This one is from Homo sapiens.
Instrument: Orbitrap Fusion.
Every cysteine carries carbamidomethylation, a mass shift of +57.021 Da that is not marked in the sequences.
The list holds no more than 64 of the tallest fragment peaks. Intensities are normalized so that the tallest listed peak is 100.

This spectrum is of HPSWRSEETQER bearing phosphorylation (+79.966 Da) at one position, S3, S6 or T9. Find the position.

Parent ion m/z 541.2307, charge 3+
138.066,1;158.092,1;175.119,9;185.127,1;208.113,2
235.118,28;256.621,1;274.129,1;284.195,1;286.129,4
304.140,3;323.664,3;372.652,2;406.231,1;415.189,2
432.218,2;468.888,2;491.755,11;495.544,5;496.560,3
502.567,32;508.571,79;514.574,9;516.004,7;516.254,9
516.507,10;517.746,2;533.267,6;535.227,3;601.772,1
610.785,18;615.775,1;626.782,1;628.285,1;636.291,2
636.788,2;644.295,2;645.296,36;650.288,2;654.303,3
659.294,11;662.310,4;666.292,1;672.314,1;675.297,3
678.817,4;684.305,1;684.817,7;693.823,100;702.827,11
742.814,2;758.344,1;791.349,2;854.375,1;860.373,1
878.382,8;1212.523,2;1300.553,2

The site is S3, and the peptide is written HPS(ph)WRSEETQER. Agreement with b_5++ at 372.652, y_8++ at 517.746 and y_7 at 878.382 is found for S3 but not for S6. The ion evidence from y_4 at 533.267, y_5 at 662.310 and y_7 at 878.382 matches a modified S3 and not a modification on T9.

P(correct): 99%
Identified fragments: 175.12 = y_1, 432.22 = y_3, 533.27 = y_4, 662.31 = y_5, 791.35 = y_6, 878.38 = y_7, 517.75 = y_8++, 610.79 = y_9++, 742.81 = y_11++, 495.54 = y_11+++, 235.12 = b_2, 372.65 = b_5++, 158.09 = y_1-NH3, 415.19 = y_3-NH3, 644.30 = y_5-H2O, 860.37 = y_7-H2O, 693.82 = y_11-H3PO4++, 304.14 = b_3-H3PO4, 323.66 = b_5-H3PO4++, 675.30 = b_11-H3PO4++, 508.57 = precursor-H3PO4+++, 535.23 = precursor-H2O+++